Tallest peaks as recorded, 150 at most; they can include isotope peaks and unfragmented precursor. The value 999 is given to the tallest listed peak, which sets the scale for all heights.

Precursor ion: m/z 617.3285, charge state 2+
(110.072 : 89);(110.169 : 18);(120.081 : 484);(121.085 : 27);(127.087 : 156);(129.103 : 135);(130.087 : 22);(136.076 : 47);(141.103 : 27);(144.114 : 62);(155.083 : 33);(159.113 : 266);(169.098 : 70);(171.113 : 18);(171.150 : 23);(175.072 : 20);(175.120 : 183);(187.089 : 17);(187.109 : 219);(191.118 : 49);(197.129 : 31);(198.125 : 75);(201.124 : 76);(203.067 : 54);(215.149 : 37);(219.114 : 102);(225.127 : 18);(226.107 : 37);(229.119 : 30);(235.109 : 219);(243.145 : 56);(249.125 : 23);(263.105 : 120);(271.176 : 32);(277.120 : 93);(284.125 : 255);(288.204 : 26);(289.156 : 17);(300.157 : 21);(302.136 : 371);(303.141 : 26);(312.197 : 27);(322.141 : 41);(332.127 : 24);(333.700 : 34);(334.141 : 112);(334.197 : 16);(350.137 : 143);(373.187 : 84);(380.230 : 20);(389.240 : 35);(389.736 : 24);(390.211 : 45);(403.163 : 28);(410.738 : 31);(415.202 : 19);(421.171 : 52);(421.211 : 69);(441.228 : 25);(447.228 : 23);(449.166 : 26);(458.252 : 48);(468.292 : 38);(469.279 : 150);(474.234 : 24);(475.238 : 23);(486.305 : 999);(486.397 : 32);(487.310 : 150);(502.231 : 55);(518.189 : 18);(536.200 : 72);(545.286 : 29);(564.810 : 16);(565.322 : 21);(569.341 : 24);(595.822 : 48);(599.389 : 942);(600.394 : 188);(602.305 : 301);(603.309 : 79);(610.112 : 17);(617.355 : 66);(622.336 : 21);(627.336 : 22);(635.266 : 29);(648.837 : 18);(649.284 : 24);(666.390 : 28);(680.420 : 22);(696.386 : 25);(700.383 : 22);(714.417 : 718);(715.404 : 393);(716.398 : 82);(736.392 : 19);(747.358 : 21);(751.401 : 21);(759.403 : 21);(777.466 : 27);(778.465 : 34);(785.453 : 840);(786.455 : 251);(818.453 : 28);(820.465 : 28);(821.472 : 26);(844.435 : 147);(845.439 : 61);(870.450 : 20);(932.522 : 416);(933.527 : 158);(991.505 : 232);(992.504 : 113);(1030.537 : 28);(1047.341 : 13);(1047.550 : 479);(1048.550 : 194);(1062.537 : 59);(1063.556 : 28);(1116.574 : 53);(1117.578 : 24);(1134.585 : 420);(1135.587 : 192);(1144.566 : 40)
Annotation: y1 +R 175.120; y2 +L 288.204; y4 +PT 486.305; y5 +I 599.389; y6 +D 714.417; y7 +A 785.453; y8 +F 932.522; y9 +D 1047.550; y10 +S 1134.585; b2 +VS 187.109; b3 +D 302.136; b6 +FAD 635.266; y2-NH3 271.176; y4-H2O 468.292; y4-NH3 469.279; y8-NH3 2+ 458.252; y10-H2O 1116.574; b2-H2O 169.098; b3-H2O 284.125; b5-H2O 502.231; a2 159.113; internal-SD-CO 175.072; internal-FA-CO 191.118; internal-DI-CO 201.124; internal-SD 203.067; internal-FA 219.114; internal-DI 229.119; internal-DF-CO 235.109; internal-DF 263.105; internal-ADI 300.157; internal-SDF-H2O 332.127; internal-DFA 334.141; internal-SDF 350.137; internal-SDFA 421.171; internal-FADI 447.228; internal-DFAD 449.166; F immonium 120.081; F immonium isotope 121.085; b3 isotope 303.141; y4 isotope 487.310; y5 isotope 600.394; y7 isotope 786.455; y8 isotope 933.527; y9 isotope 1048.550; y10-H2O isotope 1117.578; y10 isotope 1135.587
Match: VSDFADIPTLR
Conf.: high
Calculated monoisotopic mass: 1232.6401 Da
Mass error: +1.9 ppm
Intensity explained: 70%
Measured neutral mass: 1232.642 Da
Order not fixed by the main ion series: P8-T9

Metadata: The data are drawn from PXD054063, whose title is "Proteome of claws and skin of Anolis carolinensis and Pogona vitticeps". The study covers Anolis carolinensis and Pogona vitticeps. Sample conditions: material: back skin. Proteins were subjected to digestion with trypsin. Spectra from Orbitrap Exploris 480, fragmentation method HCD.